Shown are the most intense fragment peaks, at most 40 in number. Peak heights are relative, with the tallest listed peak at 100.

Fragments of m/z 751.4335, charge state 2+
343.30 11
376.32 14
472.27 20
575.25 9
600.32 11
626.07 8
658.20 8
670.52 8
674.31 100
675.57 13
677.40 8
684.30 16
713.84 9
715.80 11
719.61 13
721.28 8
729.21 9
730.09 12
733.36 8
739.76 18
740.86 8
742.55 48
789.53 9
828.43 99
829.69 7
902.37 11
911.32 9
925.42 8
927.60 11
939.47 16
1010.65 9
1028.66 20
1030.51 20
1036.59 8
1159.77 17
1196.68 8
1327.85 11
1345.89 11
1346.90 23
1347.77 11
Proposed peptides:
1. [TMT6plex]-LEQLDVTWLR [99%]
Modified residues: a TMT 6/10/11-plex tag on the N-terminus
Elemental formula: C66[13C]4H113N16[15N]O19
Calculated monoisotopic mass: 1500.8503 Da
Mass error: +1.4 ppm
Intensity explained: 61%
Bonds covered: 8 of 9
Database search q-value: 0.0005
Source protein: Uncharacterized protein (PAPYR_4219, A0ABQ8ULX7)
Neutral mass: 1500.852 Da
Peak identities:
m/z 343.30: b1
m/z 472.27: b2
m/z 575.25: y4
m/z 600.32: b3
m/z 674.31: y5
m/z 742.55: precursor-H2O++
m/z 789.53: y6
m/z 828.43: b5
m/z 902.37: y7
m/z 927.60: b6
m/z 1010.65: b7-H2O
m/z 1028.66: b7
m/z 1030.51: y8
m/z 1159.77: y9
m/z 1196.68: b8-H2O
m/z 1327.85: b9

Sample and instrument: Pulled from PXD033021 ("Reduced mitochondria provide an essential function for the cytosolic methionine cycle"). The sample derives from Paratrimastix pyriformis. Experimental condition: material: cells; tmt channels: differential centrifugation subcellular fractions (LOPIT). The protease used was trypsin. Spectra were acquired by CID fragmentation; the instrument was Orbitrap Fusion. Expect fragment mass errors of up to 0.5 m/z.